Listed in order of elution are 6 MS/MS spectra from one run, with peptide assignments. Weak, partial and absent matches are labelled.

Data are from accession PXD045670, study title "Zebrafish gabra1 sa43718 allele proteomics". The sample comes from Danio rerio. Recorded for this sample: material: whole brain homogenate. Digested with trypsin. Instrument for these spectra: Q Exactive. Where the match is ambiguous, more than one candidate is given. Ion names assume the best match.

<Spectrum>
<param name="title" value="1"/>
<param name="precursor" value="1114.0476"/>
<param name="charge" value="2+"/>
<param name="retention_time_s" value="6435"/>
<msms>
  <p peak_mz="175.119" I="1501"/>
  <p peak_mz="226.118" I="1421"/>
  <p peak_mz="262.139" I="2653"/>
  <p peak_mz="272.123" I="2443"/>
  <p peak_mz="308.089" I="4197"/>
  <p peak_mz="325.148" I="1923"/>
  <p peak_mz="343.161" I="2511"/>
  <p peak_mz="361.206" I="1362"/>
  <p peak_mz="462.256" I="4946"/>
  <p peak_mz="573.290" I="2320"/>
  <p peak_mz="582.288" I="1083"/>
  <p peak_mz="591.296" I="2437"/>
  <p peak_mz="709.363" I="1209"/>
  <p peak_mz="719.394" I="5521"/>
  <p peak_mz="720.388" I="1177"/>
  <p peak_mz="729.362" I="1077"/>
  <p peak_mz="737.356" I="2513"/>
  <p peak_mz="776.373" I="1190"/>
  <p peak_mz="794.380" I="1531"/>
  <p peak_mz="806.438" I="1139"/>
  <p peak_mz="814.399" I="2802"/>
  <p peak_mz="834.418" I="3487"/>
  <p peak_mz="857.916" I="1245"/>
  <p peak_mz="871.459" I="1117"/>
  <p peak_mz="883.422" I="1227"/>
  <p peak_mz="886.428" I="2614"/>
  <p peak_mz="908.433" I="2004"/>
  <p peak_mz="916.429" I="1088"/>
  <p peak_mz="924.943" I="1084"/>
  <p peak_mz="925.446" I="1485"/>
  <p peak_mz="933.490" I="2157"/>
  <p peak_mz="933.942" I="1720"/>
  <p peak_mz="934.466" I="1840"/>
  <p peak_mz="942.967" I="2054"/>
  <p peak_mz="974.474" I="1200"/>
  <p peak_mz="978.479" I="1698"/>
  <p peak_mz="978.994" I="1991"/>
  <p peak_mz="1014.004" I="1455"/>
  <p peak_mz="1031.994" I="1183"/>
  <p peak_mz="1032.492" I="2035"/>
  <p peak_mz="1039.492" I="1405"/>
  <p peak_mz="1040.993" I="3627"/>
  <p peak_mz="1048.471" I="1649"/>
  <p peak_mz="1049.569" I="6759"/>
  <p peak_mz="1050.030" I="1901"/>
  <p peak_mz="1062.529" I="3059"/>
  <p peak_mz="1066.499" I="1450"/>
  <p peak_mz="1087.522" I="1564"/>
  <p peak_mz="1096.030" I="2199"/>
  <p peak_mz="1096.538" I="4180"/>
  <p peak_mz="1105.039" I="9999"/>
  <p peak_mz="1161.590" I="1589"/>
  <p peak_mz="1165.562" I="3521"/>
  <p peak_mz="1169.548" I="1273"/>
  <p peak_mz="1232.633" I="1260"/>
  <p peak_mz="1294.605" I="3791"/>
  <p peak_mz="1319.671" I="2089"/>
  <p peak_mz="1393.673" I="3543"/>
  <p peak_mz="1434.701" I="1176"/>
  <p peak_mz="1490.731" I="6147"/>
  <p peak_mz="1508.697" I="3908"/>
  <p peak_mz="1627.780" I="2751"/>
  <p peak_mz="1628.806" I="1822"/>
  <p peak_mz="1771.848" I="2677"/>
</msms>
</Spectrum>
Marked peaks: 262.139 is y2 | 361.206 is y3 | 462.256 is y4 | 591.296 is y5 | 719.394 is y6 | 834.418 is y7 | 933.490 is y8 | 1062.529 is y9 | 1161.590 is y10 | 1232.633 is y11 | 1319.671 is y12 | 1490.731 is y14 | 1627.780 is y15 | 814.399 is y15^2 | 857.916 is y16^2 | 1771.848 is y17 | 886.428 is y17^2 | 942.967 is y18^2 | 978.479 is y19^2 | 1014.004 is y20^2 | 272.123 is b3 | 343.161 is b4 | 737.356 is b8 | 794.380 is b9 | 908.433 is b10 | 1066.499 is b12 | 1165.562 is b13 | 1294.605 is b14 | 1393.673 is b15 | 1508.697 is b16 | 883.422 is b18^2 | 933.942 is b19^2 | 1040.993 is b21^2 | 573.290 is y5-H2O | 934.466 is y18-NH3^2 | 325.148 is b4-H2O | 582.288 is b7-H2O | 776.373 is b9-H2O | 1048.471 is b12-H2O | 924.943 is b19-H2O^2 | 974.474 is b20-H2O^2 | 1031.994 is b21-H2O^2 | 1032.492 is b21-NH3^2 | 709.363 is a8 | 1105.039 is precursor-H2O^2 | 925.446 is b19-H2O^2 M+1
Sequence: EAAALGSHGNSAVEVDKETVDK
Certainty: secure
Elemental formula: C92H151N27O37 | Calculated mass: 2226.0764 Da | Explained intensity: 76% | Bond coverage: 20 of 21 | From protein: V-type proton ATPase subunit G (atp6v1g1, Q6PBR5)

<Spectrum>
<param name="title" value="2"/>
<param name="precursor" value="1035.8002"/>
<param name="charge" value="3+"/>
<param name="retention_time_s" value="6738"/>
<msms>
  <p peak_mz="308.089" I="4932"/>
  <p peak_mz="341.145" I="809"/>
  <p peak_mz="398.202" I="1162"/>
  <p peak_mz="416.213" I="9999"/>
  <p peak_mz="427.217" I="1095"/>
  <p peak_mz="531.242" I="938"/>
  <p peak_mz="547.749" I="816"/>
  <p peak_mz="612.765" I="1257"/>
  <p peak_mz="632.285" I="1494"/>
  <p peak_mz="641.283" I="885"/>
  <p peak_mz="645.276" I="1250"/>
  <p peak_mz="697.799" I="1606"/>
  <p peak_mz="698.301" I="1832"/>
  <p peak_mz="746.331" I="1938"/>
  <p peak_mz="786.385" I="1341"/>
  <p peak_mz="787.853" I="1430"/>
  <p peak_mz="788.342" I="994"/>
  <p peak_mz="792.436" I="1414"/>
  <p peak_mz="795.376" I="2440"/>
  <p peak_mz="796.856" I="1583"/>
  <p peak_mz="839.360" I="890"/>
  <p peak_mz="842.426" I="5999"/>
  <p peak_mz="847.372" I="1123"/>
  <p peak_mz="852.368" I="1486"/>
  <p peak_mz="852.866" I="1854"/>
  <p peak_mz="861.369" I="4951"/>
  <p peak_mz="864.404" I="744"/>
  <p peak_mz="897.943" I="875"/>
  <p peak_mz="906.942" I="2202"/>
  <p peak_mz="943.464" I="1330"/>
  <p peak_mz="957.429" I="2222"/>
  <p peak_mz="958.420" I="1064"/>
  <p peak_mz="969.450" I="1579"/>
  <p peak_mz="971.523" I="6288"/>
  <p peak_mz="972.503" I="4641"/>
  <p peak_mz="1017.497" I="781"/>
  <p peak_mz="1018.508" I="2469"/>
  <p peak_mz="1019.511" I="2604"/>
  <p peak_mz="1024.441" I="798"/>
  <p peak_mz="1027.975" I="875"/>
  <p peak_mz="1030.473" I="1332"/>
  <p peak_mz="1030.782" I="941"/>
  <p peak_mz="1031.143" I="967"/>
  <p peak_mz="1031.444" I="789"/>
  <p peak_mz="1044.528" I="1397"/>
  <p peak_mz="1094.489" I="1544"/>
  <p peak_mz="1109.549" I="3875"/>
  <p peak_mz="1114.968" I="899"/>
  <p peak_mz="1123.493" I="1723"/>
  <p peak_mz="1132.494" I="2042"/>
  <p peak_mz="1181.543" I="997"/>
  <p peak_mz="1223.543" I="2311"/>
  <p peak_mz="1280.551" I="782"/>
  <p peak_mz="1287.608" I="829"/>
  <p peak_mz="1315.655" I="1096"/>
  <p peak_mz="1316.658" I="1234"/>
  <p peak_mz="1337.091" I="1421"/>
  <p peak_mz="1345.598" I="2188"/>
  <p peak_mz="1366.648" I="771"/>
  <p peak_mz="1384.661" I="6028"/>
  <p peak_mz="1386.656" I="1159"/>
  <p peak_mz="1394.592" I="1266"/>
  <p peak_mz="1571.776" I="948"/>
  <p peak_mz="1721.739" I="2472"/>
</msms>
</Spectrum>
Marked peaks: 416.213 is y4 | 531.242 is y5 | 632.285 is y6 | 842.426 is y8 | 943.464 is y9 | 1044.528 is y10 | 1287.608 is y12 | 1384.661 is y13 | 645.276 is b5 | 746.331 is b6 | 957.429 is b8 | 1094.489 is b9 | 547.749 is b9^2 | 1223.543 is b10 | 1280.551 is b11 | 1394.592 is b13 | 697.799 is b13^2 | 796.856 is b15^2 | 1721.739 is b16 | 861.369 is b16^2 | 1031.444 is b19^2 | 1132.494 is b21^2 | 1345.598 is b25^2 | 398.202 is y4-H2O | 1366.648 is y13-H2O | 787.853 is b15-H2O^2 | 788.342 is b15-NH3^2 | 852.368 is b16-H2O^2 | 852.866 is b16-NH3^2 | 958.420 is b18-NH3^2 | 1123.493 is b21-H2O^2 | 1337.091 is b25-NH3^2 | 341.145 is int(EPN) | 427.217 is int(PLTD) | 698.301 is b13^2 M+1
Sequence: TEEERTPNHEGGGPTEPNETTPLTDPDGK
Certainty: secure
Elemental formula: C127H197N37O54 | Calculated mass: 3104.3807 Da | Explained intensity: 58% | Bond coverage: 16 of 28 | From protein: Neural cell adhesion molecule 1a isoform X5 (ncam1a, A0AB32TEF7)

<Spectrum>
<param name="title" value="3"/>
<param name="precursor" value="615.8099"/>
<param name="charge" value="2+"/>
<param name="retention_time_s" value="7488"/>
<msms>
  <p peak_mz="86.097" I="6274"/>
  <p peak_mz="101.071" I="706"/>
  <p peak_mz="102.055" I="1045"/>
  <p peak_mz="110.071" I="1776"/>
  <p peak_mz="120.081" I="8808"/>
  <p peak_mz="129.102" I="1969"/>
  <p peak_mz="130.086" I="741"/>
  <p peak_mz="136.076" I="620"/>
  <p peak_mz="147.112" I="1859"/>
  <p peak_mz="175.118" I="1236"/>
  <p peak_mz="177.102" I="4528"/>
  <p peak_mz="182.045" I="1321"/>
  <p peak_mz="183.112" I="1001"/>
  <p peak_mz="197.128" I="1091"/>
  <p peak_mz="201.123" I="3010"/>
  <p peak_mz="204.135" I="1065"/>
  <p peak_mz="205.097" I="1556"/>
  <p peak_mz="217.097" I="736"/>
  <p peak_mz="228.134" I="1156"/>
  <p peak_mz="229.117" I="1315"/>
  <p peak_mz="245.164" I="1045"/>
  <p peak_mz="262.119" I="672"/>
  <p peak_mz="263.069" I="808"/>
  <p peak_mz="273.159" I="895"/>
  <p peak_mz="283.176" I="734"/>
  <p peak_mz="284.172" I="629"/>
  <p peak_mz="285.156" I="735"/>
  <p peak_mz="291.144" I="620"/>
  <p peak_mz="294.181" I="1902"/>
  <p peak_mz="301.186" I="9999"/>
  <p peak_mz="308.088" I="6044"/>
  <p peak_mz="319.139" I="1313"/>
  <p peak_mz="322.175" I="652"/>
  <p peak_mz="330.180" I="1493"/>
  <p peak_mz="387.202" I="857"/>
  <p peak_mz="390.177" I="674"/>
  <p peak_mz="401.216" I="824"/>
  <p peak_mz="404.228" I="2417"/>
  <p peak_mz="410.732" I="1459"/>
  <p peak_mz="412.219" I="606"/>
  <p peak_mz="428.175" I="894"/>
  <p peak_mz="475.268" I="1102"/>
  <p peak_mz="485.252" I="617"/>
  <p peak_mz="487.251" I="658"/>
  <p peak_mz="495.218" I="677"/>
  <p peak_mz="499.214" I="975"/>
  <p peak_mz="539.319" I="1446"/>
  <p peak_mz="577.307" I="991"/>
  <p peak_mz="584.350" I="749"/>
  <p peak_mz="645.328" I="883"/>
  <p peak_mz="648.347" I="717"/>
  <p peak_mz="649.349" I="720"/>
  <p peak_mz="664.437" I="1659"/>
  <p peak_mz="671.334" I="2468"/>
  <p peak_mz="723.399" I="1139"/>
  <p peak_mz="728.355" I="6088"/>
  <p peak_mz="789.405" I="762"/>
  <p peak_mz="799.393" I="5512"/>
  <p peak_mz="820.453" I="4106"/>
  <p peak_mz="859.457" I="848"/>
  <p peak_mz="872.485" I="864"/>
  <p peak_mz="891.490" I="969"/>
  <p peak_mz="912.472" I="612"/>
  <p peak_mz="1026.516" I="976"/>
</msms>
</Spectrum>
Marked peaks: 147.112 is y1 | 204.135 is y2 | 301.186 is y3 | 487.251 is y5 | 671.334 is y7 | 728.355 is y8 | 799.393 is y9 | 912.472 is y10 | 485.252 is y11^2 | 1026.516 is y12 | 205.097 is b2 | 262.119 is b3 | 319.139 is b4 | 129.102 is y1-H2O | 130.086 is y1-NH3 | 283.176 is y3-H2O | 412.219 is y4-H2O | 177.102 is a2 | 291.144 is a4 | 228.134 is int(GGL) | 86.097 is imm. L/I | 102.055 is imm. E | 120.081 is imm. F
Sequence: GFGGLAGPSGEPGK
Certainty: secure
Elemental formula: C54H83N15O18 | Calculated mass: 1229.6041 Da | Explained intensity: 53% | Bond coverage: 10 of 13 | From protein: Collagen, type I, alpha 1b precursor (col1a1b, Q6PEI9)

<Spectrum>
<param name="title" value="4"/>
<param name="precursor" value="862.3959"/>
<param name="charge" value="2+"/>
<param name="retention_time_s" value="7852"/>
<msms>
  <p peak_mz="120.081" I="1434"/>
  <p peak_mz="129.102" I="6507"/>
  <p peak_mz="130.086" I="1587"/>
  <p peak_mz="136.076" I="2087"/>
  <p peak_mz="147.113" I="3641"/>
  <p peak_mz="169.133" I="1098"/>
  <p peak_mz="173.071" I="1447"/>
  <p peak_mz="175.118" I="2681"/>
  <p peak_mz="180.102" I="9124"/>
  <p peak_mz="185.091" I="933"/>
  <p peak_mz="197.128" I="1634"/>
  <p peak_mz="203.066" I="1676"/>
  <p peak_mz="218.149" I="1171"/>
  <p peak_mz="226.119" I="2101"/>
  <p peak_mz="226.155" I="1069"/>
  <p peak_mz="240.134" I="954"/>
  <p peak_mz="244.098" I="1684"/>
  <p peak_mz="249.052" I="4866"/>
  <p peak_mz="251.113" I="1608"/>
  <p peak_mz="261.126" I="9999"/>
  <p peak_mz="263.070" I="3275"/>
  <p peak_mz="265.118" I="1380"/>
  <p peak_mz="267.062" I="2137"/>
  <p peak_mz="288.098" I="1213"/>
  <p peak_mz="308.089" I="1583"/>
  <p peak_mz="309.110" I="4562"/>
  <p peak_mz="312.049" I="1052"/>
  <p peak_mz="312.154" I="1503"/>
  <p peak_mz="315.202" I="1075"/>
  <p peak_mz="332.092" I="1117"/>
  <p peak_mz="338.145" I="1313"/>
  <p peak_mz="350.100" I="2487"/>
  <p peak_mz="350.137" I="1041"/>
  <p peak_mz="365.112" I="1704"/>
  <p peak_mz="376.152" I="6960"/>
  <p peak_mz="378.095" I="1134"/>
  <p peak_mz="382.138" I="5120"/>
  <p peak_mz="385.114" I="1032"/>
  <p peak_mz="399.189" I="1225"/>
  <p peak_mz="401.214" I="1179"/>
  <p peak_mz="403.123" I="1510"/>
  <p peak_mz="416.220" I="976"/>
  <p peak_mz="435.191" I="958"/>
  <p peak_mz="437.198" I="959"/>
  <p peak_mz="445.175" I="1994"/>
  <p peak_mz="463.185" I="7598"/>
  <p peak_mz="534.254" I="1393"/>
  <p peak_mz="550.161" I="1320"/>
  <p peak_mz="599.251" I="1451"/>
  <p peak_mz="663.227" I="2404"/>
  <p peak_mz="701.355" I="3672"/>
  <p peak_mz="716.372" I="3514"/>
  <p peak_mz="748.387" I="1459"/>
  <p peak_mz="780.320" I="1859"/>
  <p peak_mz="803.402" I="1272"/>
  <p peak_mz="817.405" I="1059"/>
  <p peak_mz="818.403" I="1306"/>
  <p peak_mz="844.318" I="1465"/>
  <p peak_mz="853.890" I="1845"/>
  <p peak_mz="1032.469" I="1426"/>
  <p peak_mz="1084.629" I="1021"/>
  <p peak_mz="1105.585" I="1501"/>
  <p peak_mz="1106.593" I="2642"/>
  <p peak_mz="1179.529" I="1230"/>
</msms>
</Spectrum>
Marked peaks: 175.118 is y1 | 701.355 is y7 | 1179.529 is y11 | 416.220 is b4 | 399.189 is b4-NH3 | 853.890 is precursor-NH3^2 | 120.081 is imm. F
Sequence: SSQLETFDDPSTPSGR
Certainty: favoured
Lower-ranked matches: ENGELRFGERDNC[+57.0215]K, outside chance
The evidence is split between these peptides.

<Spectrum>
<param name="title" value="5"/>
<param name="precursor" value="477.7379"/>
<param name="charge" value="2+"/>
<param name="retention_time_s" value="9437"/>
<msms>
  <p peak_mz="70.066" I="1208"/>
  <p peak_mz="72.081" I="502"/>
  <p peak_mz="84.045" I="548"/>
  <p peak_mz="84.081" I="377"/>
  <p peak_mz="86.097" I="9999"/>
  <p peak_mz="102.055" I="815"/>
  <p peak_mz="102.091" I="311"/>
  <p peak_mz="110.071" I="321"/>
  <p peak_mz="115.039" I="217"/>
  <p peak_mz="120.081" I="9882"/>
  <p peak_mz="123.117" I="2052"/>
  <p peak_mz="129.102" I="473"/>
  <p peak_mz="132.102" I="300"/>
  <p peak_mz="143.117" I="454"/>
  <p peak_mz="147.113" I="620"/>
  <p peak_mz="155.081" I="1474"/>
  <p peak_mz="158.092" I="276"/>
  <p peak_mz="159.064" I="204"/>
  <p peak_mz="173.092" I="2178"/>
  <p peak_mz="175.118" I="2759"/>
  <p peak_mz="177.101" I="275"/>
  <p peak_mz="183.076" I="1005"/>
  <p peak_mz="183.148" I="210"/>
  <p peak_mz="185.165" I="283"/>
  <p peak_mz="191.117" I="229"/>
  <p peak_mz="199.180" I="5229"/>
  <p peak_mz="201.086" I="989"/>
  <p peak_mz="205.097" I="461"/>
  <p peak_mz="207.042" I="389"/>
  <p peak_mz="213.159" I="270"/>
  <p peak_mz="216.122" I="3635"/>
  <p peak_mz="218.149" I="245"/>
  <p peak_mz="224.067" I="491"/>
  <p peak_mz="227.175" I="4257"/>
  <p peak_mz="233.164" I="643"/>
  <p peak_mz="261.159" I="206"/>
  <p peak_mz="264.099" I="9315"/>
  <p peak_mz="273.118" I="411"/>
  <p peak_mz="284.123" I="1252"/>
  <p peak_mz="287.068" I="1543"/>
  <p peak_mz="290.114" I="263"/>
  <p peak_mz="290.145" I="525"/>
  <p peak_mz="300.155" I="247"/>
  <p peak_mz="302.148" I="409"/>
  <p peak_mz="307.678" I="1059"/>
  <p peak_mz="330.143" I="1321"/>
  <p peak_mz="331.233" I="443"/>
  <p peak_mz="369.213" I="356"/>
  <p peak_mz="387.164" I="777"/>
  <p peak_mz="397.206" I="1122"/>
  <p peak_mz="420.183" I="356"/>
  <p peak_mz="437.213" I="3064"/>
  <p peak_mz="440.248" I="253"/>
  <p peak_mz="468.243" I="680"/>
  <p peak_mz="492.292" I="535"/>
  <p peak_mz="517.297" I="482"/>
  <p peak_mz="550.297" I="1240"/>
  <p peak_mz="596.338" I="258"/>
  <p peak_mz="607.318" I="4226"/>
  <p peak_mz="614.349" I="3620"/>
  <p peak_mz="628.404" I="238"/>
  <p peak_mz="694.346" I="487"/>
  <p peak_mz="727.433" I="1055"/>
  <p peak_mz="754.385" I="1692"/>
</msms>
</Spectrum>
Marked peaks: 175.118 is y1 | 290.145 is y2 | 437.213 is y3 | 550.297 is y4 | 607.318 is y5 | 754.385 is y6 | 201.086 is b2 | 158.092 is y1-NH3 | 273.118 is y2-NH3 | 420.183 is y3-NH3 | 183.076 is b2-H2O | 330.143 is b3-H2O | 387.164 is b4-H2O | 102.055 is a1 | 173.092 is a2 | 177.101 is int(FG-CO) | 205.097 is int(FG) | 233.164 is int(LF-CO) | 261.159 is int(LF) | 84.045 is imm. E-H2O | 86.097 is imm. L/I | 120.081 is imm. F
Sequence: EAFGLFDR
Certainty: secure
Elemental formula: C44H63N11O13 | Calculated mass: 953.4607 Da | Explained intensity: 48% | Bond coverage: 6 of 7 | From protein: Fast skeletal muscle myosin light polypeptide 3 (mylz3, Q9I8U7)

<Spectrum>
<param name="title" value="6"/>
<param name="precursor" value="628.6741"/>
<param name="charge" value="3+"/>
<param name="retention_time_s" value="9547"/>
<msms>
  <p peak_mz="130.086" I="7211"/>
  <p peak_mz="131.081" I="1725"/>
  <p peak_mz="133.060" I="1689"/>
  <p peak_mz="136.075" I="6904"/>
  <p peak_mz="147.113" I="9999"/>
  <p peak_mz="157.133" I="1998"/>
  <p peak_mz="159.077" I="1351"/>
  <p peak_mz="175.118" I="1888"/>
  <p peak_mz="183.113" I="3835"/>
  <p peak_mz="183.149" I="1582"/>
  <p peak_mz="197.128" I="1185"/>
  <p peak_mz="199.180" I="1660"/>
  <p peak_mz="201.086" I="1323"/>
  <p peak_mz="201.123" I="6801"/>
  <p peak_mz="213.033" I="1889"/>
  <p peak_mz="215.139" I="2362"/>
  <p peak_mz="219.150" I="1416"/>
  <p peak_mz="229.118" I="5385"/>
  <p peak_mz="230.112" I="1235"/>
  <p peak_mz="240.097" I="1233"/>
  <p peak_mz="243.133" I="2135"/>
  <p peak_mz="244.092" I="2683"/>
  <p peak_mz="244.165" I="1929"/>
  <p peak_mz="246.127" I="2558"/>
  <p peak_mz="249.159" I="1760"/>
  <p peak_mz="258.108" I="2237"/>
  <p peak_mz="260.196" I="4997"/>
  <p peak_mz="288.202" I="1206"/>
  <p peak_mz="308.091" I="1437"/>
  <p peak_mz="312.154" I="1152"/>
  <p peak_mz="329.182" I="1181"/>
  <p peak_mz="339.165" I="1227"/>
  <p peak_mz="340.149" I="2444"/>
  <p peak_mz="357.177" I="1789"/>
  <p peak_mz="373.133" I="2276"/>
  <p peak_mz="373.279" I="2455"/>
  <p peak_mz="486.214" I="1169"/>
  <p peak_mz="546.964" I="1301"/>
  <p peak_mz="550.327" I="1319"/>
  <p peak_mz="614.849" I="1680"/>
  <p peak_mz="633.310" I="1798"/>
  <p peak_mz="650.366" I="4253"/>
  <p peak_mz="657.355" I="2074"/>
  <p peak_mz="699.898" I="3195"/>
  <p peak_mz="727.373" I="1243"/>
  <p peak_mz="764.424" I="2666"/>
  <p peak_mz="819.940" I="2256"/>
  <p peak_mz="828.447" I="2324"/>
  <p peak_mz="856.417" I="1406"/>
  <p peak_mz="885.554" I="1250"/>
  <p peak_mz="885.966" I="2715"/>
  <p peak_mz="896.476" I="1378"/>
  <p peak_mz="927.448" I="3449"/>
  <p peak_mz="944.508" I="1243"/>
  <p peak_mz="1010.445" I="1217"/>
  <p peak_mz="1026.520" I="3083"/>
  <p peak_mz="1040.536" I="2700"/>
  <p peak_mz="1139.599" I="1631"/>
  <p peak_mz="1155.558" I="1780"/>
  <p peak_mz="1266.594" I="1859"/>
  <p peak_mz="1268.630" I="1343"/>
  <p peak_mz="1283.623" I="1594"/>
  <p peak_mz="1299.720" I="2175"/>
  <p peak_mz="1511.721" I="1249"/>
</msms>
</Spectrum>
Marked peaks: 147.113 is y1 | 260.196 is y2 | 373.279 is y3 | 885.554 is y7 | 550.327 is y9^2 | 614.849 is y10^2 | 1299.720 is y11 | 650.366 is y11^2 | 699.898 is y12^2 | 764.424 is y13^2 | 828.447 is y14^2 | 885.966 is y15^2 | 229.118 is b2 | 357.177 is b3 | 486.214 is b4 | 1155.558 is b10 | 1511.721 is b13 | 130.086 is y1-NH3 | 819.940 is y14-NH3^2 | 339.165 is b3-H2O | 340.149 is b3-NH3 | 201.123 is a2 | 329.182 is a3 | 201.086 is int(AE) | 215.139 is int(IE-CO) | 230.112 is int(QE-CO) | 240.097 is int(QE-H2O) | 243.133 is int(IE) | 244.092 is int(DQ) | 258.108 is int(QE) | 373.133 is int(DQE)
Sequence: LDQEVAEVDRNIELLK
Certainty: secure
Elemental formula: C81H138N22O29 | Calculated mass: 1883.0000 Da | Explained intensity: 57% | Bond coverage: 12 of 15 | From protein: Tumor susceptibility 101a (tsg101a, Q6IQ70)